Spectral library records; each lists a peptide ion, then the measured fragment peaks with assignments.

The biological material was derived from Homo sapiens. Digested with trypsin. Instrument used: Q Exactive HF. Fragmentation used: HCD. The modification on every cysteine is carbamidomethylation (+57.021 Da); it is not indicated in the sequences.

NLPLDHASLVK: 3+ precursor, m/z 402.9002
84.081/0.08 = imm. K-NH3
86.097/1.00 = imm. L/I
102.056/0.04
110.072/0.17 = imm. H
129.102/0.12 = y1-H2O
130.086/0.09 = y1-NH3
141.102/0.07
147.113/0.14 = y1
155.118/0.09
166.061/0.08
175.119/0.12
183.113/0.11
183.150/0.14 = LP-CO internal
200.140/0.44 = a2
207.125/0.06
211.144/0.04 = LP internal
215.139/0.13 = y4-NH3++
228.134/0.05 = b2
235.119/0.22
243.134/0.07
246.182/0.04 = y2
326.173/0.03 = PLD internal
327.192/0.08 = y9+++
358.161/0.04
376.725/0.36
385.214/0.03 = y7++
401.289/0.09
425.250/0.46
441.756/0.08 = y8++
490.283/0.19 = y9++
516.315/0.17
517.326/0.08
538.281/0.07
615.383/0.35
654.393/0.05 = y6
716.375/0.04
734.381/0.07
752.442/0.11
769.421/0.12 = y7
882.509/0.05 = y8
Chance of being right: 0.99

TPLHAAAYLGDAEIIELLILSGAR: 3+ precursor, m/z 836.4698
175.119/0.26 = y1
199.181/0.11 = II-CO internal
227.175/0.14 = II internal
243.134/0.20 = EI internal
256.129/0.15
303.178/0.60 = y3
327.166/0.21
356.218/0.16 = EII internal
371.238/0.14
390.210/0.93 = y4
398.202/0.20
469.236/0.12
503.293/0.60 = y5
555.784/0.36 = b11++
591.306/0.36 = b12++
616.378/1.00 = y6
641.826/0.11
646.819/0.12 = b13-H2O++
655.822/0.72 = b13++
662.363/0.25 = b7
712.364/0.37 = b14++
712.866/0.40 = b14++ iso1
729.463/0.79 = y7
768.905/0.26 = b15++
825.420/0.37 = b8
833.426/0.36 = b16++
842.551/0.54 = y8
890.479/0.11
938.510/0.29 = b9
939.499/0.16
971.589/0.92 = y9
995.511/0.14
1015.543/0.24
1084.675/0.87 = y10
1110.558/0.30 = b11
1181.592/0.21 = b12
1197.751/0.20 = y11
1310.641/0.76 = b13
1356.723/0.14
1423.727/0.25 = b14
Chance of being right: 0.99